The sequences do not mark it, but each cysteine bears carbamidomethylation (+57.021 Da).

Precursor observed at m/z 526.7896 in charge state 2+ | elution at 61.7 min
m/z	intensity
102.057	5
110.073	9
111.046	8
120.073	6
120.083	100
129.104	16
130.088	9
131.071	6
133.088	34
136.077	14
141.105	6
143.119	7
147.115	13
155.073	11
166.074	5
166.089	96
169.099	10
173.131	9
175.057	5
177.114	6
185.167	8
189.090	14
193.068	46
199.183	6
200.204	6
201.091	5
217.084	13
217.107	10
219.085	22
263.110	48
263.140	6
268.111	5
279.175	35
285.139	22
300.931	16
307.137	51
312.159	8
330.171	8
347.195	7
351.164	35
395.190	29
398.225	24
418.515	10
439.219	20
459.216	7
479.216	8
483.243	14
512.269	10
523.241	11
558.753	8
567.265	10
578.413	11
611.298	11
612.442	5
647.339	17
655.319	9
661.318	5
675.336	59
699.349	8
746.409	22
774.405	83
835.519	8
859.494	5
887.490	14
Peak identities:
  110.073 imm(H)
  120.083 imm(F)
  136.077 imm(Y)
  166.089 y1
  279.175 y2
  285.139 b2
  398.225 b3
  512.269 b5
  647.339 a6
  675.336 b6
  746.409 a7
  774.405 b7
  859.494 a8
  887.490 b8
Best match: FHLGGYVLF - 99%
Elemental formula: C54H73N11O11; Monoisotopic mass: 1051.5491 Da; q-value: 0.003; Observed mass: 1051.565 Da; Peptide ends: one end was not made by the enzyme

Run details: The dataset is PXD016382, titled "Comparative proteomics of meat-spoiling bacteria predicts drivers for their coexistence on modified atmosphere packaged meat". Sample conditions: material: bacterial cells; medium: meat simulation medium; time: exponential growth phase. The protease used was trypsin. Spectra from Q Exactive HF-X, fragmentation method HCD.